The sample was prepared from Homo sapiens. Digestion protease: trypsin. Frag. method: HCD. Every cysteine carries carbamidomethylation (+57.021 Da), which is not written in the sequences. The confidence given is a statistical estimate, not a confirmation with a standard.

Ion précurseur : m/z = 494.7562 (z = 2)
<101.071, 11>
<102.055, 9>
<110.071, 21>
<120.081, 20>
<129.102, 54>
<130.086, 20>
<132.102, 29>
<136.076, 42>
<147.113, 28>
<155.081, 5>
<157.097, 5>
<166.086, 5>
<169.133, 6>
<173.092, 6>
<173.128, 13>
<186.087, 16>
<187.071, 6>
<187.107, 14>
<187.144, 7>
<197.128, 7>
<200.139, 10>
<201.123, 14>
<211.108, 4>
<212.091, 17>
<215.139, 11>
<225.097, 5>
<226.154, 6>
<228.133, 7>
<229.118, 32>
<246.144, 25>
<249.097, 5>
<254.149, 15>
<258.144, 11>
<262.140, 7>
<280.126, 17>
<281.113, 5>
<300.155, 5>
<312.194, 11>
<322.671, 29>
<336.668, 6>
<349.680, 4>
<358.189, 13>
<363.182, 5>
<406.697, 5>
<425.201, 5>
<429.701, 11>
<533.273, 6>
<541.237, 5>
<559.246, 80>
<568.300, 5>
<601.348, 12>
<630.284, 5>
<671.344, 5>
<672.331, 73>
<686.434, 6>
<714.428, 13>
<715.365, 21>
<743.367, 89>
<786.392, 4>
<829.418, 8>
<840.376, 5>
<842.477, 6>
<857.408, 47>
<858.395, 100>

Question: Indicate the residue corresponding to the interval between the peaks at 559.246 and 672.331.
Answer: A gap of 113.085 fits leucine or isoleucine (L/I), residue mass 113.084.

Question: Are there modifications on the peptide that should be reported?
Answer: No reportable modification.

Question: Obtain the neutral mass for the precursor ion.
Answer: The m/z less the proton mass (1.00728), all multiplied by 2, is 987.498 Da.

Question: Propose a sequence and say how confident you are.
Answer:
* TGREDIANL (0.95)

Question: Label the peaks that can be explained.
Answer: 743.367 -> b7; 559.246 -> b5; 672.331 -> b6; 857.408 -> b8; 229.118 -> y2-NH3; 132.102 -> y1; 246.144 -> y2; 280.126 -> b5(2+); 102.055 -> imm E; 829.418 -> a8; 228.133 -> y2-H2O; 336.668 -> b6(2+); 363.182 -> b7-H2O(2+); 840.376 -> b8-NH3; 541.237 -> b5-H2O; 300.155 -> y3-NH3

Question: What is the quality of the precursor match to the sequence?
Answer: The error is -0.7 ppm, given a calculated m/z of 494.7565.

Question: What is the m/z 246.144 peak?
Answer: m/z 246.144 is assigned as y2, that is, the last 2 residues (NL), charge 1+.

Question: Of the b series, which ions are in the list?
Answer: b5, b6, b7 and b8.